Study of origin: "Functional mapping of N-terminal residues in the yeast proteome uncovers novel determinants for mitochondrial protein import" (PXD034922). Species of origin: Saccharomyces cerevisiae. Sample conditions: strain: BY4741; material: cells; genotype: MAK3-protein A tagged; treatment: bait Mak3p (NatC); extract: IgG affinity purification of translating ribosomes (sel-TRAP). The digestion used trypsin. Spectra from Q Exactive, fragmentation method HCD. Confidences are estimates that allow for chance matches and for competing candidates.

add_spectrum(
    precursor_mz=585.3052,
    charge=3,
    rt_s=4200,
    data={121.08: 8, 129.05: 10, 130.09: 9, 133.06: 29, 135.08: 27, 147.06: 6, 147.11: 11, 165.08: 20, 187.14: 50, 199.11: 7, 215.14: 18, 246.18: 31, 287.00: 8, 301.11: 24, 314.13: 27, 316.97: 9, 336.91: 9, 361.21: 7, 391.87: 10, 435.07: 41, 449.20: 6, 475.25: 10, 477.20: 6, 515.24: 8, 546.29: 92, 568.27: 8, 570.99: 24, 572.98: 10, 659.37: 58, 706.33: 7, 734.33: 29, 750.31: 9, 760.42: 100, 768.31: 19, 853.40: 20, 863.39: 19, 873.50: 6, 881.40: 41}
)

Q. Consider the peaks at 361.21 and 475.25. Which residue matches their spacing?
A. Difference 114.04, in line with asparagine (N) (residue mass 114.04).

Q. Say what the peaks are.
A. {"y1 +K": 147.11, "y2 +V": 246.18, "y3 +D": 361.21, "y4 +N": 475.25, "y5 +A": 546.29, "y6 +L": 659.37, "y7 +T": 760.42, "y8 +I": 873.50, "b7": 734.33, "b8 +F": 881.40, "y1-NH3": 130.09, "b8-H2O": 863.39, "a7": 706.33, "a8": 853.40, "internal IT-CO": 187.14, "internal PT": 199.11, "internal IT": 215.14, "internal AND": 301.11, "internal PTD": 314.13, "internal PTDY": 477.20}

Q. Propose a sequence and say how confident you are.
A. LPTDYSGFITLANDVK, near certain

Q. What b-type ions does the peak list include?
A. b7 and b8.

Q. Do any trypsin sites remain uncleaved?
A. No missed sites.

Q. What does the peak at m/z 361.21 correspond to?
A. m/z 361.21 is due to y3, that is, the last 3 residues (DVK), charge 1+.